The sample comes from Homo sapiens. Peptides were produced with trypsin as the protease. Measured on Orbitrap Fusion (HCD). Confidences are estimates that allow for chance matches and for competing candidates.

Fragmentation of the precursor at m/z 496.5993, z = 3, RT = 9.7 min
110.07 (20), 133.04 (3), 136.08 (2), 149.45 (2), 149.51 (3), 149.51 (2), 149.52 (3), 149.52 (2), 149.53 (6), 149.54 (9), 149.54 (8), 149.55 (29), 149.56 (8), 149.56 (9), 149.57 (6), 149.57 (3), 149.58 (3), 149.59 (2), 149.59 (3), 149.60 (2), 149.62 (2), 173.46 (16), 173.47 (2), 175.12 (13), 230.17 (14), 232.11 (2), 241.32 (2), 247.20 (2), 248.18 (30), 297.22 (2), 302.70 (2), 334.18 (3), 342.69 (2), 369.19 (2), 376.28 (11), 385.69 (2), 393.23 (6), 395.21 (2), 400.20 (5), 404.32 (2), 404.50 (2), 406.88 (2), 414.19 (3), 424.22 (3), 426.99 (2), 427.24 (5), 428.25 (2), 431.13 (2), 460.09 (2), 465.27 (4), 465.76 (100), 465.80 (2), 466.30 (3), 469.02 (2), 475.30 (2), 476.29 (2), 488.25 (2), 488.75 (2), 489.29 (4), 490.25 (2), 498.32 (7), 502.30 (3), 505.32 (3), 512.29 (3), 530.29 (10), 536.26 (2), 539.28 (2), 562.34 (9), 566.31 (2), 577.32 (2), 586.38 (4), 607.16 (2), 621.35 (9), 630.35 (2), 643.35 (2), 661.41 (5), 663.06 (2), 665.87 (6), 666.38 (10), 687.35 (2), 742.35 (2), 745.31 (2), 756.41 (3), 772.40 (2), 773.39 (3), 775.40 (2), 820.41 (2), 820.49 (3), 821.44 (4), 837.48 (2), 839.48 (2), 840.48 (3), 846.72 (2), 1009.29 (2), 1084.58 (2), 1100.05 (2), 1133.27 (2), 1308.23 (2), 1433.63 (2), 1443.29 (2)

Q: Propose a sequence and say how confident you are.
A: (+229.16)-YHHC(+57.02)VGEK(+229.16)
Probability: 0.99

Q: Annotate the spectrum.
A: 376.28: y1, 505.32: y2, 562.34: y3, 661.41: y4, 821.44: y5, 393.23: b1, 530.29: b2, 334.18: b3²⁺, 414.19: b4²⁺, 539.28: y7-H2O²⁺, 502.30: a2, 110.07: immonium H, 133.04: immonium C(cam), 136.08: immonium Y, 230.17: intact tag

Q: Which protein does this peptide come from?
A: 5'(3')-deoxyribonucleotidase, cytosolic type (NT5C, Q8TCD5), residues 105 to 112.

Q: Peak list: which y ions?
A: y1, y2, y3, y4 and y5.